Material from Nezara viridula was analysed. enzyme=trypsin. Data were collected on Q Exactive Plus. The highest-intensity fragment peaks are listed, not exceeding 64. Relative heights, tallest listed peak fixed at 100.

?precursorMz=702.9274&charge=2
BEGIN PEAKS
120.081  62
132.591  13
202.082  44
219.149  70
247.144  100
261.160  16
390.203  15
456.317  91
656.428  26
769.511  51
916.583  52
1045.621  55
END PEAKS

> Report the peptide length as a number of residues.
12 amino acid residues.

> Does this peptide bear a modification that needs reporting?
No, none to report.

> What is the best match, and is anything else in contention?
VFLEFLSLPVIK [0.99]

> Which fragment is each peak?
120.081 Imm-F, 219.149 a2, 247.144 b2, 261.160 int. FL, 390.203 int. FLE, 456.317 y4, 656.428 y6, 769.511 y7, 916.583 y8, 1045.621 y9

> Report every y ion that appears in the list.
y4, y6, y7, y8 and y9.

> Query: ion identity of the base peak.
m/z 247.144 is assigned as b2, that is, the first 2 residues (VF), charge 1+.

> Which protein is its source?
Lysophospholipid acyltransferase 5 (NEZAVI_LOCUS12658, A0A9P0HM16), residues 388 to 399.

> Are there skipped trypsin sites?
Zero missed sites.